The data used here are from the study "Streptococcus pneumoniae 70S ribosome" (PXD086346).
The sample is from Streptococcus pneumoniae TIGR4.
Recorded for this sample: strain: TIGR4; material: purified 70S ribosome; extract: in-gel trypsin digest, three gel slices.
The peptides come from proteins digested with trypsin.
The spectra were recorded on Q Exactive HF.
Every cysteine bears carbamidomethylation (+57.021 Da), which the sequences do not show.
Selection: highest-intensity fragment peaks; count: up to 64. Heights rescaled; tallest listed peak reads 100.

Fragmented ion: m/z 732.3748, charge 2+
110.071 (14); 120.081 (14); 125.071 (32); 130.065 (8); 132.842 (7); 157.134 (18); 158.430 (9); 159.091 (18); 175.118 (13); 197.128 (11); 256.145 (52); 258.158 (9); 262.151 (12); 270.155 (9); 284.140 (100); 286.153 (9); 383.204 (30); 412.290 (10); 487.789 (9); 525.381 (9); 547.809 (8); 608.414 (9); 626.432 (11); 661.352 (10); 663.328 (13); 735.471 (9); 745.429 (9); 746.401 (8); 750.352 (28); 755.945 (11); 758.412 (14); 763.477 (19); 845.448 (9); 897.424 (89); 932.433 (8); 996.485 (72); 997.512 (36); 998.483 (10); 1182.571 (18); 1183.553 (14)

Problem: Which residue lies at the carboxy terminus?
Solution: Arginine, written R.

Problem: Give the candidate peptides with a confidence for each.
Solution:
1. AIPWVFSWSQSR - 0.99

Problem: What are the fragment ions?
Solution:
m/z 120.08: imm(F)
m/z 157.13: a2+
m/z 159.09: imm(W)
m/z 175.12: y1+
m/z 262.15: y2+
m/z 663.33: y5+
m/z 750.35: y6+
m/z 897.42: y7+
m/z 996.49: y8+
m/z 1182.57: y9+

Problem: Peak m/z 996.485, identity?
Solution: The peak at m/z 996.485 comes from y8+, that is, the last 8 residues (VFSWSQSR), charge 1+.

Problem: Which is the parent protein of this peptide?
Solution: Phosphoenolpyruvate carboxylase (ppc, Q97QX6), residues 732 to 743.

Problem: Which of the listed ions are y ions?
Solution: y1, y2, y5, y6, y7, y8 and y9.